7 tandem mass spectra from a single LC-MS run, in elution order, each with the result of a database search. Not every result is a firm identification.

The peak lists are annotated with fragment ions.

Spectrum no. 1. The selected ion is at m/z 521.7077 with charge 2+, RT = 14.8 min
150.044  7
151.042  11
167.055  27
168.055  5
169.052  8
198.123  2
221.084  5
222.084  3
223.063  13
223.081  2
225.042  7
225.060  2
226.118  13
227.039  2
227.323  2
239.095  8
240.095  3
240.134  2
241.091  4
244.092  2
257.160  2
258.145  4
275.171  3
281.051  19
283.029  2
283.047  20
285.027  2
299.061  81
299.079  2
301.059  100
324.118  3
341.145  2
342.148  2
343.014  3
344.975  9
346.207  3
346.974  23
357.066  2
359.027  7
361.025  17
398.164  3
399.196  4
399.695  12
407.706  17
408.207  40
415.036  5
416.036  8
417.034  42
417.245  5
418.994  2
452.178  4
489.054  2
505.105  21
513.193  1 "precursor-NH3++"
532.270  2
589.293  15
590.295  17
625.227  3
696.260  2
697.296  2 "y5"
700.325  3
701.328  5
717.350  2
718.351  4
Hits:
1. C[Carbamidomethyl]GQDFQC[Carbamidomethyl]K (doubtful)
2. C[Carbamidomethyl]GQDFC[Carbamidomethyl]QK (doubtful)
Two adjacent residues could be the other way round.

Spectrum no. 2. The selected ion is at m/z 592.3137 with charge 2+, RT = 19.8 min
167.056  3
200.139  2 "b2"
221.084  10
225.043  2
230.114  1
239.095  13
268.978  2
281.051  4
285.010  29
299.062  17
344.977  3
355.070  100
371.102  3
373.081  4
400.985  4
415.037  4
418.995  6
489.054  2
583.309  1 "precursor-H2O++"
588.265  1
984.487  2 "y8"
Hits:
1. AKTYETTLEK (tentative)

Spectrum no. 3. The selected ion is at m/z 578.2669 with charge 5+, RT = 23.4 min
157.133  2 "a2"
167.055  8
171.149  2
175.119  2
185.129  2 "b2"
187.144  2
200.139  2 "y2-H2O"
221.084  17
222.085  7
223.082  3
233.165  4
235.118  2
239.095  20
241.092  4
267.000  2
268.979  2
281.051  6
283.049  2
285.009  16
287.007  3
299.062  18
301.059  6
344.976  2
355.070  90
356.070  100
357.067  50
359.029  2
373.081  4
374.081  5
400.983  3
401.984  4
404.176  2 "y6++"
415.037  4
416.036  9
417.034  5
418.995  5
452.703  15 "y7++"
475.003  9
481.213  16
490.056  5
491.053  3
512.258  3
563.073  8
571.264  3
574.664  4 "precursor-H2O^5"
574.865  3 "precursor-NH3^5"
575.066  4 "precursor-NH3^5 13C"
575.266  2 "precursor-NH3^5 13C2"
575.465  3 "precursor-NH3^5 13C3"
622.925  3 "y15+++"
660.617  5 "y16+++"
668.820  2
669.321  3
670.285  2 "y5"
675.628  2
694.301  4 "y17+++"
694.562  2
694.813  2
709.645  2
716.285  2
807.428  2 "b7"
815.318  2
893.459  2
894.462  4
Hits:
1. LAKTYETTLEK[Carbamidomethyl]C[Carbamidomethyl]C[Carbamidomethyl]AAADPHEC[Carbamidomethyl]YAK (doubtful)
2. LAKTYETTLEKC[Carbamidomethyl]C[Carbamidomethyl]AAADPH[Carbamidomethyl]EC[Carbamidomethyl]YAK (doubtful)
3. LAKTYETTLE[Carbamidomethyl]KC[Carbamidomethyl]C[Carbamidomethyl]AAADPHEC[Carbamidomethyl]YAK (doubtful)
The fragments leave the site open.

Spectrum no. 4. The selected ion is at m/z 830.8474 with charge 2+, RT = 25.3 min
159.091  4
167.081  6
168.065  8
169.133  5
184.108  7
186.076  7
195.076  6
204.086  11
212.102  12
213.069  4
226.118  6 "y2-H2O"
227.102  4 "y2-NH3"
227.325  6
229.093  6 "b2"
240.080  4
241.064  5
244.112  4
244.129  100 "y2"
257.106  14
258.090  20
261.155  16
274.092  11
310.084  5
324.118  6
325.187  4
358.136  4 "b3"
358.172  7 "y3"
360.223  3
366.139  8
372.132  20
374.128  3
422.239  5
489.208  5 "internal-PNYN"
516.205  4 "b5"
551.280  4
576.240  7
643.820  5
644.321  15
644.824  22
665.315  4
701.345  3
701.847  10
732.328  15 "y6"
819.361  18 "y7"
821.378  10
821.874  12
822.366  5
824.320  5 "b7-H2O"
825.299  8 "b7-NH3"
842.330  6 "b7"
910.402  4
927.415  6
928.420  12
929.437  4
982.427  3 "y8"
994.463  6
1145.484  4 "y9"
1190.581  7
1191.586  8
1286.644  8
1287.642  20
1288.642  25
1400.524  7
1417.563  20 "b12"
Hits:
1. NNEGTYYSPNYNPQ (confident)

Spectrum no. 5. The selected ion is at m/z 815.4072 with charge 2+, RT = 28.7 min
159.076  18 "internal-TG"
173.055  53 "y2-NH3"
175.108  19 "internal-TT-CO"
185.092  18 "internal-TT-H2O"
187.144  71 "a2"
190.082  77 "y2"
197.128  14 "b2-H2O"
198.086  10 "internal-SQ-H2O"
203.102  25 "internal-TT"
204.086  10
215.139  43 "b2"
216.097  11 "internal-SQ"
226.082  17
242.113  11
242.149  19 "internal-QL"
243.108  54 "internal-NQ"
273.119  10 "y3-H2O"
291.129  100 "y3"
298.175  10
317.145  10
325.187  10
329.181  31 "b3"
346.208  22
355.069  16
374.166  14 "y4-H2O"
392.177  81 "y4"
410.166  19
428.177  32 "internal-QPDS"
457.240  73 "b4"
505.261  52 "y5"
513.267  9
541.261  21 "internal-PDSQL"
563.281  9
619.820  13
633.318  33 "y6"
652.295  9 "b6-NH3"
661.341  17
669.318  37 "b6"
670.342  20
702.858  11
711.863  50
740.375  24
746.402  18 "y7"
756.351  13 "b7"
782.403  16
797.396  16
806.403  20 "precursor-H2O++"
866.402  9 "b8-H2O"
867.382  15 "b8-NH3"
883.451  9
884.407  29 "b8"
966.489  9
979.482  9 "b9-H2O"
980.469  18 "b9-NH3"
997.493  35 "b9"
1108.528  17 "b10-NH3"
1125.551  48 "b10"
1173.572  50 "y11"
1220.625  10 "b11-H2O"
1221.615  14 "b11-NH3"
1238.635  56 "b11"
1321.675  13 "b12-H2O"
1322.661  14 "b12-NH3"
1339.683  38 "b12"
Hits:
1. TLNQPDSQLQLTTGN (confident)

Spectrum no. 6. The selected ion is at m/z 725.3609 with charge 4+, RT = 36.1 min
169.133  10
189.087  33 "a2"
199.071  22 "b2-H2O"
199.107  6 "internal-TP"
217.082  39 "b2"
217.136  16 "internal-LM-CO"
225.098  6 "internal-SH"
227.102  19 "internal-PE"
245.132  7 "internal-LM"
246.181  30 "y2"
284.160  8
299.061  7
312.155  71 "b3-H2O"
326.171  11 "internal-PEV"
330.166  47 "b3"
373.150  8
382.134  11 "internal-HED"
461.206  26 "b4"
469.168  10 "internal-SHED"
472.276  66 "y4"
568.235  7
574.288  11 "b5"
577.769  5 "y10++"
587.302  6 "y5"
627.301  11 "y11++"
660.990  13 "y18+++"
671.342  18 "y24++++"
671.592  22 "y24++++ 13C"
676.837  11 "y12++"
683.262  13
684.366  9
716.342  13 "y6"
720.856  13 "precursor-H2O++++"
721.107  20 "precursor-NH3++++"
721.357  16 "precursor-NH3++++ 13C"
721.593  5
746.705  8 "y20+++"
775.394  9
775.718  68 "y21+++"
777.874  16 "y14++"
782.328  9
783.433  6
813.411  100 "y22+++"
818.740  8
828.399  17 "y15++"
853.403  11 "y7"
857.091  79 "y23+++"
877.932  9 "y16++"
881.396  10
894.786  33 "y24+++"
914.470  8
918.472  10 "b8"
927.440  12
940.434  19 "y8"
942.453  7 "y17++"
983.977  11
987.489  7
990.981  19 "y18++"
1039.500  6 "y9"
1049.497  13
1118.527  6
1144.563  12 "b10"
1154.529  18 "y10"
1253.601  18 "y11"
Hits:
1. DTLMISRTPEVTCVVVDVSHEDPEVK (confident)

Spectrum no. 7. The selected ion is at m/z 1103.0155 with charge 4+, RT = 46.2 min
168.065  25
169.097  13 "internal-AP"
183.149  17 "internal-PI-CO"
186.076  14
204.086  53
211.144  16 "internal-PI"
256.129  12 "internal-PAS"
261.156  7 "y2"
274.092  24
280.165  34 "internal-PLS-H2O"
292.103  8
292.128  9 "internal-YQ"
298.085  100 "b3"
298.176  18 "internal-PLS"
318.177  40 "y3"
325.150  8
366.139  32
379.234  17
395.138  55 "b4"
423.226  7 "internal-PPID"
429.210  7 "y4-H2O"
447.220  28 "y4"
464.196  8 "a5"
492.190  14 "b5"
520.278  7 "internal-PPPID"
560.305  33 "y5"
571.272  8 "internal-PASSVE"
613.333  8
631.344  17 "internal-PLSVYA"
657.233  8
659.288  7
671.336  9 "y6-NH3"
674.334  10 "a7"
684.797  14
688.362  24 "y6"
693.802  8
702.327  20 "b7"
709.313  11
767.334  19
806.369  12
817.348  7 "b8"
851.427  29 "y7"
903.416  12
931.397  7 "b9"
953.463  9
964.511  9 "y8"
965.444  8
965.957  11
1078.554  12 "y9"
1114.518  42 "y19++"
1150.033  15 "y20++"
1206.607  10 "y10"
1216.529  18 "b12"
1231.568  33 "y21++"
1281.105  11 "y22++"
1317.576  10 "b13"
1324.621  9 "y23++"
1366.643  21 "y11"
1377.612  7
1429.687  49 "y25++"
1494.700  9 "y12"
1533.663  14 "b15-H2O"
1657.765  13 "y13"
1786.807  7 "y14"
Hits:
1. C[Pyro-carbamidomethyl]GPPPPIDNGDITSFPLSVYAPASSVEYQC[Carbamidomethyl]QNLYQLEGNK (leaning)

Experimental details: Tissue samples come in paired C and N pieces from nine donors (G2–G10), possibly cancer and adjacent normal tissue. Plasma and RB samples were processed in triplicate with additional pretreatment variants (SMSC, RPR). The proteins were cleaved with trypsin. Spectra were acquired by HCD fragmentation.